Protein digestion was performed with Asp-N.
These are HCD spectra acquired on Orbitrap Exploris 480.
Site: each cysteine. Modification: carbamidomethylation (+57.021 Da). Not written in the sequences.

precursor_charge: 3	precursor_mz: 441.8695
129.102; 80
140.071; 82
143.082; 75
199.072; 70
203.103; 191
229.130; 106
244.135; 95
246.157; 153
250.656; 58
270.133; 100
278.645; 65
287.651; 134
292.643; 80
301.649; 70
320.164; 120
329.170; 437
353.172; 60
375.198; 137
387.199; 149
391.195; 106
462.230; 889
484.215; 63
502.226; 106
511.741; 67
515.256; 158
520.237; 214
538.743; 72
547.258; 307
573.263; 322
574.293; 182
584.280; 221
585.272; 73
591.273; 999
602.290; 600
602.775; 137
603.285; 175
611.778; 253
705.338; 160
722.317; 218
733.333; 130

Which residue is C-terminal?
Alanine (A).

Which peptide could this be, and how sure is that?
1) TERQSMESERA	0.99

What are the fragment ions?
246.157 y2, 375.198 y3, 462.230 y4, 591.273 y5, 722.317 y6, 547.258 y9 2+, 611.778 y10 2+, 387.199 b3, 515.256 b4, 602.290 b5, 301.649 b5 2+, 733.333 b6, 229.130 y2-NH3, 573.263 y5-H2O, 538.743 y9-NH3 2+, 602.775 y10-H2O 2+, 584.280 b5-H2O, 292.643 b5-H2O 2+, 203.103 a2, 574.293 a5, 705.338 a6, 502.226 internal ESER